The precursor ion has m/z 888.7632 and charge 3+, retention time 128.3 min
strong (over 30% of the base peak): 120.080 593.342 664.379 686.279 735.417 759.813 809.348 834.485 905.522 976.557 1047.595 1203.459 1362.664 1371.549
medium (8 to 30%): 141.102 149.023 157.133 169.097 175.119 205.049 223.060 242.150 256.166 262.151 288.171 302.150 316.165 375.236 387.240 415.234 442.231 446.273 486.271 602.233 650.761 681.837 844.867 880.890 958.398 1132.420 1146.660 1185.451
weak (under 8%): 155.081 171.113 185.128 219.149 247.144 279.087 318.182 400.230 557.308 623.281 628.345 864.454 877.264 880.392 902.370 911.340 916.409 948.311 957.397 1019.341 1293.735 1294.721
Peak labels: 175.119 (y1) | 262.151 (y2) | 375.236 (y3) | 446.273 (y4) | 593.342 (y5) | 664.379 (y6) | 735.417 (y7) | 834.485 (y8) | 905.522 (y9) | 976.557 (y10) | 1047.595 (y11) | 1146.660 (y12) | 1293.735 (y13) | 185.128 (b2) | 256.166 (b3) | 442.231 (b5) | 902.370 (b10) | 1132.420 (b12) | 1203.459 (b13) | 1371.549 (b15) | 288.171 (y5-18^2) | 1185.451 (b13-18) | 157.133 (a2) | 141.102 (int. AP-28) | 169.097 (int. AP) | 171.113 (int. VA) | 219.149 (int. FV-28) | 242.150 (int. VAA) | 247.144 (int. FV) | 316.165 (int. PAF) | 318.182 (int. AFV) | 415.234 (int. PAFV) | 486.271 (int. PAFVA) | 557.308 (int. PAFVAA) | 120.080 (Imm-F)
Top hit: AIAADGGC[Carbamidomethyl]DADDAPAFVAAAVAAFALSR [99%]
PTMs: carbamidomethylation on C8
Theoretical neutral mass: 2663.2650 Da
Intensity explained: 71%
Bonds covered: 19 of 27
Source protein: 2-oxoadipate dioxygenase/decarboxylase (Rv3292, P9WL01)
Protein positions: 167-194
Species: Mycobacterium tuberculosis
Neutral mass: 2663.268 Da
Order not fixed by the main ion series: A1-I2, A4-D5, G6-A10, P14-A15

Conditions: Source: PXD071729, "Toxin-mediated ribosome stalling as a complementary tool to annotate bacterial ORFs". Sample from Mycobacterium tuberculosis H37Rv. The proteins underwent trypsin digestion. Instrument = Orbitrap Eclipse.